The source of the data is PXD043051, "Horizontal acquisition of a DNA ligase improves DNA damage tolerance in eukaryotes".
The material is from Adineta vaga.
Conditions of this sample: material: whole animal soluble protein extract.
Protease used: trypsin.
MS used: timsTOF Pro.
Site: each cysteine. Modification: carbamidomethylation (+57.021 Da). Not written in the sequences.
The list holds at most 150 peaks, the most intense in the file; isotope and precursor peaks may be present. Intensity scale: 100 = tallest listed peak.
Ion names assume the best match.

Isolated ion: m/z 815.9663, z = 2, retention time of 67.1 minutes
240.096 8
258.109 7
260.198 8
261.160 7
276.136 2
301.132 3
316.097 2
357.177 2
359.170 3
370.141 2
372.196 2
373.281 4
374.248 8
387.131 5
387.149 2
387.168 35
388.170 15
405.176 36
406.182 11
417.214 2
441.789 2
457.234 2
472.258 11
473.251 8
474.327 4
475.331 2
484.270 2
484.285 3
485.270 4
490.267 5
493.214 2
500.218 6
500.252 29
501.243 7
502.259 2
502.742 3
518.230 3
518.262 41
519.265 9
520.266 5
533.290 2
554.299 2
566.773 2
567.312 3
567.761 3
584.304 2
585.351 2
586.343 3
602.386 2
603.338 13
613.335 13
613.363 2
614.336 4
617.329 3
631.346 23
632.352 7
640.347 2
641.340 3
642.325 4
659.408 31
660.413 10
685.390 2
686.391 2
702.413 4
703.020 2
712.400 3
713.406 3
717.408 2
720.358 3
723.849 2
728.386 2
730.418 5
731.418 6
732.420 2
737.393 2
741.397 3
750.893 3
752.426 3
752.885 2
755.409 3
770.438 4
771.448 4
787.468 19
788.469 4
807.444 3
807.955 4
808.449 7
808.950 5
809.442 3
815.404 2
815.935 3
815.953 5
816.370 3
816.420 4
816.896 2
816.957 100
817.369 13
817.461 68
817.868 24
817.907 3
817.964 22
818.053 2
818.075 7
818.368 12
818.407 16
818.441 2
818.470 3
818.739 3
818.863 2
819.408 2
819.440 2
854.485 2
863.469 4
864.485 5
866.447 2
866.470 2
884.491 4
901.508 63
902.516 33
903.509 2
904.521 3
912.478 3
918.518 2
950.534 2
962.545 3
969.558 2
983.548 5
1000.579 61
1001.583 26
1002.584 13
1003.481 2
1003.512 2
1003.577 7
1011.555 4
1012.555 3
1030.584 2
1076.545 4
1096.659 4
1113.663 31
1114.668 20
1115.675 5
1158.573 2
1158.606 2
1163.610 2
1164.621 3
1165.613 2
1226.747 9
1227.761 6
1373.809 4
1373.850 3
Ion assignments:
  260.198 y2+
  373.281 y3+
  474.327 y4+
  602.386 y5+
  659.408 y6+
  787.468 y7+
  901.508 y8+
  1000.579 y9+
  1113.663 y10+
  1226.747 y11+
  1373.809 y12+
  258.109 b2+
  405.176 b3+
  518.262 b4+
  631.346 b5+
  730.418 b6+
  770.438 y7-NH3+
  884.491 y8-NH3+
  983.548 y9-NH3+
  240.096 b2-H2O+
  387.168 b3-H2O+
  500.252 b4-H2O+
  613.335 b5-H2O+
  712.400 b6-H2O+
  490.267 a4+
  807.444 parent-NH3++
  261.160 internal FL
  276.136 internal QF
  388.170 b3-H2O+ 13C
  406.182 b3+ 13C
  475.331 y4+ 13C
  519.265 b4+ 13C
  520.266 b4+ 13C2
  614.336 b5-H2O+ 13C
  632.352 b5+ 13C
  660.413 y6+ 13C
  788.469 y7+ 13C
  902.516 y8+ 13C
  1001.583 y9+ 13C
  1002.584 y9+ 13C2
  1114.668 y10+ 13C
  1115.675 y10+ 13C2
  1227.761 y11+ 13C
Peptide matches:
1) EQFLIVNQGQTILK, probability 99%
Mods: none
Calculated monoisotopic mass: 1629.9090 Da
Share of listed intensity explained: 53%
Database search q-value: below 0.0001
Stretches of unproven order: E1-Q2, L13-K14